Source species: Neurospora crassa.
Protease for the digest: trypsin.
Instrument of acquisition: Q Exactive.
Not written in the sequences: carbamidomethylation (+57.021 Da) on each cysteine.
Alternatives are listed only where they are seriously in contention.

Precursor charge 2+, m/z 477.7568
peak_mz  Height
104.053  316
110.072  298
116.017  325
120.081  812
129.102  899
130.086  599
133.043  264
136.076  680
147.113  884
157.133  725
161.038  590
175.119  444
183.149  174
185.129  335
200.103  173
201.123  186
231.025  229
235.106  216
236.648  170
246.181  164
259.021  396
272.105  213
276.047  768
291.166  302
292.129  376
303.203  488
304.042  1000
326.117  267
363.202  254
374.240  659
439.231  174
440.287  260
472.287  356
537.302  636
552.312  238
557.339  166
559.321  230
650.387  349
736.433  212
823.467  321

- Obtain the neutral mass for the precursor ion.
  Neutral mass: 953.499 Da; formula: (m/z − 1.00728) × 2.

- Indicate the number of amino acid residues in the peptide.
  8 residues in total.

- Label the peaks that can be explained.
  175.119 [y1 +R] | 439.231 [y3 +TY] | 552.312 [y4 +L] | 736.433 [y6 +AL] | 823.467 [y7 +S] | 272.105 [b3-H2O] | 104.053 [immonium M] | 136.076 [immonium Y]

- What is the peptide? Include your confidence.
  MSALLTYR (90%) or MSAILYTR (10%)

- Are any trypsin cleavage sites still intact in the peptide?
  No missed cleavages.